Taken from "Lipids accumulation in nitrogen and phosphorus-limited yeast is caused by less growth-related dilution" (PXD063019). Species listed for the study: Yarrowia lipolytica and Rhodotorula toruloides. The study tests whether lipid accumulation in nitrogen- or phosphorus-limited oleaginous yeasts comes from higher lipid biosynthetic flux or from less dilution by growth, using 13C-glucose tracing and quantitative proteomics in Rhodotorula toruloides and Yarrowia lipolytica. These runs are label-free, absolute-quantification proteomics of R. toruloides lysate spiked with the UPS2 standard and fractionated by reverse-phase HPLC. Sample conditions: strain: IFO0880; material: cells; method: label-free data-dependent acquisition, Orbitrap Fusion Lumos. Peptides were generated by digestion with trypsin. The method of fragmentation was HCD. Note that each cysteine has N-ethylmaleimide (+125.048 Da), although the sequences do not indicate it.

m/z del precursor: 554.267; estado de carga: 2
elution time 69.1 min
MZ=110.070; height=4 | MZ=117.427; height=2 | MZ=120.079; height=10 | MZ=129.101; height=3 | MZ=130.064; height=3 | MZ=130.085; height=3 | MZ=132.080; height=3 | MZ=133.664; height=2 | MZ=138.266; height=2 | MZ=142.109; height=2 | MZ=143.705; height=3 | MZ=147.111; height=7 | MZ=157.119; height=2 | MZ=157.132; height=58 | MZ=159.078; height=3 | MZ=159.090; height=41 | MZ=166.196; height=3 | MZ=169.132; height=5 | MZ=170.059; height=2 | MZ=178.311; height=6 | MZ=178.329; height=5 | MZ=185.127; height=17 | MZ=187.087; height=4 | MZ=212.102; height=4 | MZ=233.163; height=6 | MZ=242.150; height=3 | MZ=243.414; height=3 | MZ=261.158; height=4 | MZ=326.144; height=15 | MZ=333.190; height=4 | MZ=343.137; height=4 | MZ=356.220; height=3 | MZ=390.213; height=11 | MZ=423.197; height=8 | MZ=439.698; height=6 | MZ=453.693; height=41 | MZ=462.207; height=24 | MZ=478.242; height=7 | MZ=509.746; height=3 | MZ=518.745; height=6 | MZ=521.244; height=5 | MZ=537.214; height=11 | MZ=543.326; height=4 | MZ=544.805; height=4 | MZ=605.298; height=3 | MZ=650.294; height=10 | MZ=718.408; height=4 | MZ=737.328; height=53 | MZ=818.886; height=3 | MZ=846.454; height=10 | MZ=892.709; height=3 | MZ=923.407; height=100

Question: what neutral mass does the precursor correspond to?
From (m/z − 1.00728) × 2 we get 1106.519 Da.

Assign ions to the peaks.
y1 (147.111) | y2 (333.190) | y3 (390.213) | y4 (521.244) | y5 (650.294) | y6 (737.328) | y7 (923.407) | y7^2+ (462.207) | y8^2+ (518.745) | b2 (185.127) | y1-H2O (129.101) | y1-NH3 (130.085) | y7-NH3^2+ (453.693) | y8-H2O^2+ (509.746) | a2 (157.132) | imm W (159.090)

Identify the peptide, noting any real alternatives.
ALWSEMGWK
Match probability: 99%
Runners-up: none